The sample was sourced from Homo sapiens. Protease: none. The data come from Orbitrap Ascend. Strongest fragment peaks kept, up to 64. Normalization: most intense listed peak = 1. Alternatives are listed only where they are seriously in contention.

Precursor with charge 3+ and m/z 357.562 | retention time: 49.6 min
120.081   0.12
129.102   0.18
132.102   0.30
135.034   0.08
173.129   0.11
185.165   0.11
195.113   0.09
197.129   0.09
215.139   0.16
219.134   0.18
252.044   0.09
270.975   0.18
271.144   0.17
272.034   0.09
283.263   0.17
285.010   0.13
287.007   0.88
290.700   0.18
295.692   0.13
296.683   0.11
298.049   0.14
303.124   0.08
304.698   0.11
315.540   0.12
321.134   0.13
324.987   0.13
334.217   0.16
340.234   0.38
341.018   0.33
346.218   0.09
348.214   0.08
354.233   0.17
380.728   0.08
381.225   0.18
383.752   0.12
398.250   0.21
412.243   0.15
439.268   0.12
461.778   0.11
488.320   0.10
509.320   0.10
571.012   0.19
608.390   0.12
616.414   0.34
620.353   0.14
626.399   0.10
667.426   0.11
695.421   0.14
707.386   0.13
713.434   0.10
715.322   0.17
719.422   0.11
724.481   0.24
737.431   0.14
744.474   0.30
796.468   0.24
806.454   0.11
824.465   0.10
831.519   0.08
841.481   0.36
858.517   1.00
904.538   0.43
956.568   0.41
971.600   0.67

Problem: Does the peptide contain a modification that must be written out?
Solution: No.

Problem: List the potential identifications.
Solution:
1. VLNQKRLSL (99%)

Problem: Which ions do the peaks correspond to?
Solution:
  858.517 y7
  971.600 y8
  616.414 y5
  132.102 y1
  744.474 y6
  219.134 y2
  461.778 b8-NH3 2+
  185.165 a2
  488.320 y4

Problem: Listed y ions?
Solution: y1, y2, y4, y5, y6, y7 and y8.

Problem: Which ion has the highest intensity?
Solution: Ion y7 is the peak at m/z 858.517: the last 7 residues (NQKRLSL), charge 1+.

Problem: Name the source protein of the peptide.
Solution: Regulatory factor X-associated protein (RFXAP, O00287), residues 230 to 238.